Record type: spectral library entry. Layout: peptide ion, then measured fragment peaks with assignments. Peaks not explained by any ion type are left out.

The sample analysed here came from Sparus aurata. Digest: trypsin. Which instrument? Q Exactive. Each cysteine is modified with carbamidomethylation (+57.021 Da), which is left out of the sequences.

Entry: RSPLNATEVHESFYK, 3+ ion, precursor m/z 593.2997
129.10:68.7 (y1-18)
130.09:69.4 (y1-17)
136.08:97.0 (imm Y)
147.11:88.0 (y1)
310.18:32.4 (y2)
405.69:58.8 (y6^2+)
454.28:62.9 (b4)
455.23:37.3 (y7^2+)
544.28:54.2 (y4)
568.32:100.0 (b5)
617.81:67.8 (b11^2+)
639.35:44.0 (b6)
661.33:44.1 (b12^2+)
673.32:57.4 (y5)
810.37:45.1 (y6)
841.45:36.7 (a8)
869.45:69.4 (b8)
968.51:48.8 (b9)
Confidence: firm

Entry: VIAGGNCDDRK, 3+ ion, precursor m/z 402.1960
84.08:70.2 (imm K-17)
86.10:100.0 (imm L/I)
87.06:7.8 (imm N)
129.07:11.7 (int. AG)
129.10:42.0 (y1-18)
130.09:4.8 (y1-17)
147.11:11.6 (y1)
185.17:83.8 (a2)
213.16:11.9 (b2)
303.21:15.2 (y2)
347.15:5.7 (y5^2+)
404.17:9.2 (y6^2+)
418.24:9.9 (y3)
424.17:6.2 (y7-17^2+)
432.69:19.8 (y7^2+)
452.68:11.4 (y8-17^2+)
461.20:28.1 (y8^2+)
488.20:10.3 (y9-17^2+)
496.72:53.0 (y9^2+)
533.27:12.6 (y4)
693.30:10.6 (y5)
921.38:6.7 (y8)
Confidence: firm

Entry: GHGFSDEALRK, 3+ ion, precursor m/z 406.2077
86.10:100.0 (imm L/I)
88.04:7.6 (imm D)
102.06:15.5 (imm E)
110.07:30.7 (imm H)
120.08:16.9 (imm F)
129.10:37.8 (y1-18)
130.09:25.7 (y1-17)
147.11:34.6 (y1)
167.09:5.1 (a2)
195.09:10.1 (b2)
416.30:4.7 (y3)
487.33:7.3 (y4)
601.24:4.2 (b6)
Confidence: firm

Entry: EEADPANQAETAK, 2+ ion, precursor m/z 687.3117
101.07:9.8 (imm Q)
102.06:15.4 (a1)
129.10:40.0 (y1-18)
130.09:12.0 (y1-17)
141.10:12.9 (int. PA-28)
147.11:20.5 (y1)
169.10:11.8 (int. PA)
187.07:16.2 (int. AD)
213.09:23.7 (int. DP)
218.15:8.4 (y2)
231.10:41.2 (a2)
241.08:45.9 (b2-18)
259.09:32.5 (b2)
283.14:10.9 (int. PAN)
284.12:19.0 (int. ADP)
312.12:30.7 (b3-18)
319.20:18.7 (y3)
411.20:11.7 (int. PANQ)
427.15:19.9 (b4-18)
448.24:15.0 (y4)
465.24:54.3 (y9^2+)
519.28:14.2 (y5)
611.28:15.8 (int. PANQAE)
744.35:15.9 (y7-17)
761.38:41.1 (y7)
832.42:28.4 (y8)
929.47:100.0 (y9)
1044.49:12.9 (y10)
1115.53:11.7 (y11)
Confidence: firm